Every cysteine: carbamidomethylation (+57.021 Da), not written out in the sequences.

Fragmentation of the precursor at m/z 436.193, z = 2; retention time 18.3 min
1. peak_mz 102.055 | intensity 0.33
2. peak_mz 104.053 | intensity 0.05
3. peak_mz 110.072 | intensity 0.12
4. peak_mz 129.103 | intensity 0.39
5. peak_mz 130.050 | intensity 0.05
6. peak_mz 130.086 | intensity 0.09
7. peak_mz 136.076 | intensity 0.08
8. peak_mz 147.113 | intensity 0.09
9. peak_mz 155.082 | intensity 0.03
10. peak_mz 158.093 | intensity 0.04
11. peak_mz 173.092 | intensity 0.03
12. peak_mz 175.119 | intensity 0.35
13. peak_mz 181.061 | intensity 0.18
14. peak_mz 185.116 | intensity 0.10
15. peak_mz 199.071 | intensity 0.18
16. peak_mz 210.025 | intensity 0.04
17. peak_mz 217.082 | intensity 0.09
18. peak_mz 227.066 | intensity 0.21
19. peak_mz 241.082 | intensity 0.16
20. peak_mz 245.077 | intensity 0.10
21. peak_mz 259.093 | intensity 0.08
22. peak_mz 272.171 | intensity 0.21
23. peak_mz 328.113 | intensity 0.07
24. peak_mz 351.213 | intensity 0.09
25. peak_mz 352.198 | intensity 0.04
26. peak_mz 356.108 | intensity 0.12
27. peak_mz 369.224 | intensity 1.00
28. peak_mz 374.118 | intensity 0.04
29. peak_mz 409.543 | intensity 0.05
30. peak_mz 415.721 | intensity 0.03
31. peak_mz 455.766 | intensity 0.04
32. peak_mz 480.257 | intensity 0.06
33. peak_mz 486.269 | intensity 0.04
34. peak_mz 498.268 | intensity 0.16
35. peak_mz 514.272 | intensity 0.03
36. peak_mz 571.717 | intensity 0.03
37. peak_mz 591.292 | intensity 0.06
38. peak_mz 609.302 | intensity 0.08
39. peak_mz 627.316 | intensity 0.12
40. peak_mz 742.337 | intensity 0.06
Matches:
#1 EDEEPPR: firm, 99%
Modified residues: none; Molecular formula: C35H54N10O16; Calculated monoisotopic mass: 870.3719 Da; Intensity explained: 65%; Backbone bonds with an ion: 6 of 6; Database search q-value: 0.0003; Residues whose order the peaks leave open: none
Annotation: 175.119 y1+ | 272.171 y2+ | 369.224 y3+ | 498.268 y4+ | 627.316 y5+ | 742.337 y6+ | 245.077 b2+ | 374.118 b3+ | 158.093 y1-NH3+ | 351.213 y3-H2O+ | 352.198 y3-NH3+ | 480.257 y4-H2O+ | 609.302 y5-H2O+ | 227.066 b2-H2O+ | 356.108 b3-H2O+ | 102.055 a1+ | 217.082 a2+ | 241.082 int. EE-H2O | 259.093 int. EE

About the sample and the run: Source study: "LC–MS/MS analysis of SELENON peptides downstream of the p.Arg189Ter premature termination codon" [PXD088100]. Organism of origin: Homo sapiens. Recorded for this sample: strain: HEK293; material: cultured cells; genotype: expressing SELENON R189* nonsense variant (FLAG-tagged); treatment: sodium selenite; dose: 1 µM; extract: whole-cell lysate, gel-separated. Peptides were produced with trypsin as the protease. Instrument: Q Exactive; fragmentation: HCD.